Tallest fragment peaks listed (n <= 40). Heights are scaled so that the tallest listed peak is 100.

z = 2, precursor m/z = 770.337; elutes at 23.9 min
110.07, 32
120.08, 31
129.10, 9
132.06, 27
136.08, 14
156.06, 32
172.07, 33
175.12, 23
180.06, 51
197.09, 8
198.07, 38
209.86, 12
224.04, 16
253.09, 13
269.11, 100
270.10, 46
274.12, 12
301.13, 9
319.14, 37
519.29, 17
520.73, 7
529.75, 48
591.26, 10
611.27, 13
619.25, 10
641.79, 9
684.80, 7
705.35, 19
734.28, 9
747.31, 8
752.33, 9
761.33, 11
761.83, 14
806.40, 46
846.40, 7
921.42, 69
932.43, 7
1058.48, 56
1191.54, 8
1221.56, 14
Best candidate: GNFYHDTGEGSISR (fairly high, 90%)
Modifications: none | Formula: C65H94N20O24 | Calculated monoisotopic mass: 1538.6750 Da | Explained intensity: 57% | Backbone bonds with an ion: 8 of 13 | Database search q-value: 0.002 | Measured neutral mass: 1538.659 Da | Residues the ladder does not order: G1-N2, G8-E9, G10-S13
Fragment matches: 110.07 is H immonium, 120.08 is F immonium, 136.08 is Y immonium, 172.07 is b2, 175.12 is y1, 253.09 is internal-HD, 301.13 is b3-H2O, 319.14 is b3, 519.29 is y5, 520.73 is y10-H2O++, 529.75 is y10++, 611.27 is y11++, 619.25 is b5, 684.80 is y12++, 705.35 is y7, 734.28 is b6, 761.33 is parent-H2O++, 761.83 is parent-NH3++, 806.40 is y8, 921.42 is y9, 1058.48 is y10, 1221.56 is y11

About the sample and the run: Protein digestion was performed with trypsin. What were the spectra measured on? Q Exactive HF.